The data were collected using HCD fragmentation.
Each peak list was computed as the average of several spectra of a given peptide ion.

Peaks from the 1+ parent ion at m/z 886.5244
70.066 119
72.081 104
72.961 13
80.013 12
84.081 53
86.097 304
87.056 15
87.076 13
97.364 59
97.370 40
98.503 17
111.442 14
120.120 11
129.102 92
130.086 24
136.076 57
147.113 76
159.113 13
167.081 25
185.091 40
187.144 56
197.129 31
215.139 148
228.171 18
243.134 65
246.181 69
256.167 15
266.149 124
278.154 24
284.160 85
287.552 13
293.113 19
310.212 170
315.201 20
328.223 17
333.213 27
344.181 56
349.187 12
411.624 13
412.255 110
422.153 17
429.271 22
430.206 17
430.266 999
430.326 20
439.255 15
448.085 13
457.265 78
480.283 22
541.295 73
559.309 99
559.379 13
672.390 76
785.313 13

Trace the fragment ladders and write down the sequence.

The neutral mass of the precursor (m/z 886.5244, 1+) is 885.517 Da.

Reading the y ions from the C-terminus, with water plus a proton (19.018) as the start:
y1 147.113: +128.095 = K
y2 246.181: +99.068 = V
y3 333.213: +87.032 = S
y4 430.266: +97.053 = P
y5 559.309: +129.043 = E
y6 672.390: +113.081 = L/I
End of the y ladder to MH+: 214.13 = possibly L/I + T (order not shown)

b ladder from the N-terminus, baseline proton = 1.007:
b2 215.139: +214.132 = possibly L/I + T (order not shown)
b3 328.223: +113.084 = L/I
b4 457.265: +129.042 = E

Putting the steps together: <gap 214.132>LEPSVK. This is not a full sequence. L stands for leucine or isoleucine, which have the same mass.

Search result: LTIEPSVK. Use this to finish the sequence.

214.132 = LT (calculated 214.132)
Total: 885.517 Da calculated, 885.517 Da from the precursor.

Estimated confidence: almost certain, 99%
What each peak is: imm(P) = 70.066; imm(V) = 72.081; imm(K-NH3) = 84.081; imm(L/I) = 86.097; y1-H2O = 129.102; y1 = 147.113; int(PS-H2O) = 167.081; int(PS) = 185.091; a2 = 187.144; b2 = 215.139; y2-H2O = 228.171; int(IE) = 243.134; y2 = 246.181; int(PSV-H2O) = 266.149; int(PSV) = 284.160; y3-H2O = 315.201; b3 = 328.223; y3 = 333.213; int(TIE) = 344.181; y4-H2O = 412.255; a4 = 429.271; y4 = 430.266; b4-H2O = 439.255; b4 = 457.265; y5-H2O = 541.295; y5 = 559.309; y6 = 672.390